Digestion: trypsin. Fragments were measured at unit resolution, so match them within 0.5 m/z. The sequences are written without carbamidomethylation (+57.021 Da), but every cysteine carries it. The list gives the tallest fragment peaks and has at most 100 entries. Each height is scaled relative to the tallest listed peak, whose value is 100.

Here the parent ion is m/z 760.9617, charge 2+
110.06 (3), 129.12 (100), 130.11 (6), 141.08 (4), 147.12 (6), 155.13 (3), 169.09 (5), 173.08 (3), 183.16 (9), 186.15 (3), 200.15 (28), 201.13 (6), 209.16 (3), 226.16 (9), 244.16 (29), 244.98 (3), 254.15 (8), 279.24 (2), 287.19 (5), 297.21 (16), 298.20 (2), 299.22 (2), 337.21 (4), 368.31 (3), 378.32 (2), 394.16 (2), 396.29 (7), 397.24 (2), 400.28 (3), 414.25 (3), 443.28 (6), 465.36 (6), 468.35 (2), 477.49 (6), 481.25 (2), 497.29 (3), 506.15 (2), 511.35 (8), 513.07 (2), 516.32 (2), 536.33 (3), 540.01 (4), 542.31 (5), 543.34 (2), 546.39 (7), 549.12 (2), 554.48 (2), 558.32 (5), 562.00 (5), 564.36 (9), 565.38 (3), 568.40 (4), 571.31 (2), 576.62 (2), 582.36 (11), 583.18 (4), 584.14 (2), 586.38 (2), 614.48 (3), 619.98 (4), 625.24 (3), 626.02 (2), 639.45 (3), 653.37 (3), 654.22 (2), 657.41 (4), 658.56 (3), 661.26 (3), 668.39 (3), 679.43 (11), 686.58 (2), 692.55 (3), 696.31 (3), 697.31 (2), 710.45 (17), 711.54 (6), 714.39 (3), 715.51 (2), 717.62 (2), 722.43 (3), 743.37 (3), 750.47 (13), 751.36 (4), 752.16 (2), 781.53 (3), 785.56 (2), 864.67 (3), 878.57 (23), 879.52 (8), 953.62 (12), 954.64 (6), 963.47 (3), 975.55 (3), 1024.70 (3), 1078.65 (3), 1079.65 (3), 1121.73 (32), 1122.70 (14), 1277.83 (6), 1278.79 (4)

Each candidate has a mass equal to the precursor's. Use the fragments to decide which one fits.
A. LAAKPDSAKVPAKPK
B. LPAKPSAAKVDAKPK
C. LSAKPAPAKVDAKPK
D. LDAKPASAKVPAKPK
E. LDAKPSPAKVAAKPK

Option C, LSAKPAPAKVDAKPK.

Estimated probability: 99%
Identified fragments: 129.12 -> y1-H2O, 147.12 -> y1, 173.08 -> a2, 183.16 -> b2-H2O, 226.16 -> y2-H2O, 244.16 -> y2 or a3, 254.15 -> b3-H2O, 400.28 -> b4, 443.28 -> y4, 497.29 -> b5, 558.32 -> y5, 568.40 -> b6, 657.41 -> y6, 785.56 -> y7, 864.67 -> b9, 953.62 -> y9, 954.64 -> y9 iso1, 1024.70 -> y10, 1078.65 -> b11, 1121.73 -> y11, 1122.70 -> y11 iso1, 1277.83 -> b13, 1278.79 -> b13 iso1